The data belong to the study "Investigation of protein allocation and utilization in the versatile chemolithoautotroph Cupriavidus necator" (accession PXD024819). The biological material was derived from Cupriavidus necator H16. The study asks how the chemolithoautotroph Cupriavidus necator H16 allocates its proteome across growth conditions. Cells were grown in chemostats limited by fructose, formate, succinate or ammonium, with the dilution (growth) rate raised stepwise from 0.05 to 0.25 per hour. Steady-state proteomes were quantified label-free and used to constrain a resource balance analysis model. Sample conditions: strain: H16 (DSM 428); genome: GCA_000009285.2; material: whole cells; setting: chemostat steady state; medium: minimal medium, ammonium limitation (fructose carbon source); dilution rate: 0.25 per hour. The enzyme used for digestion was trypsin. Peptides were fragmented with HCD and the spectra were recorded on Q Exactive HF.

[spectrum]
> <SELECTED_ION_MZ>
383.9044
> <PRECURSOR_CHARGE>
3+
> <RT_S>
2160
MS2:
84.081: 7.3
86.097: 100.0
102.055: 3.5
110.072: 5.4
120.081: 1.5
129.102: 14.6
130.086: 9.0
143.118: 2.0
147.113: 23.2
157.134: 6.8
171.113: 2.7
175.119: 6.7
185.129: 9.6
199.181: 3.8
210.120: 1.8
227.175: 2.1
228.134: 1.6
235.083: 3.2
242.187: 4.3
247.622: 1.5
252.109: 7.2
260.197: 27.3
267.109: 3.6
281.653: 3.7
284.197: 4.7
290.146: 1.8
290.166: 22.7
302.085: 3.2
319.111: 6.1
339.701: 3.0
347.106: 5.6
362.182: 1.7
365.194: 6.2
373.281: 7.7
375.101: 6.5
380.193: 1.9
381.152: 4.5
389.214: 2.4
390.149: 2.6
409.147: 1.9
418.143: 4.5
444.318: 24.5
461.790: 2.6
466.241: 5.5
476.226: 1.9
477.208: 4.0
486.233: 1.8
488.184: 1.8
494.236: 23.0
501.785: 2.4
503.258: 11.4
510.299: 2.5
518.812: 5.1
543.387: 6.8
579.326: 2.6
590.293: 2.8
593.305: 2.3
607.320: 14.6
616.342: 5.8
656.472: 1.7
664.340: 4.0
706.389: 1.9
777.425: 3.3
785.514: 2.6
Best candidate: LNHEIVAILK
Probability correct: 0.99
Could also be: none found
Modifications: none; Elemental formula: C53H92N14O14; Precursor mass error: -0.3 ppm; Intensity explained: 78%; Backbone bonds with an ion: 9 of 9; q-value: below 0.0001; Protein match: Probable extra-cytoplasmic solute receptor (H16_A2772, Q0K820); Location: 276-285; Species: Cupriavidus necator; Precursor neutral mass: 1148.691 Da; Stretches of unproven order: none
Fragment assignments:
y1	147.11
y2	260.20
y3	373.28
y4	444.32
y5	543.39
y6	656.47
y7	785.51
y8^2	461.79
y9^2	518.81
b2	228.13
b3	365.19
b4	494.24
b4^2	247.62
b5	607.32
b6	706.39
b7	777.43
b7^2	389.21
y1-H2O	129.10
y1-NH3	130.09
y2-H2O	242.19
y9-NH3^2	510.30
b4-H2O	476.23
b4-NH3	477.21
b5-NH3	590.29
a4	466.24
a5	579.33
int VA-CO	143.12
int AI-CO	157.13
int VA	171.11
int AI	185.13
int IL-CO	199.18
int IL	227.18
int NH	252.11
int HE	267.11
int IVA	284.20
int HEI-H2O	362.18
int HEI	380.19
int NHE	381.15
K-NH3 immonium	84.08
L/I immonium	86.10
E immonium	102.06
H immonium	110.07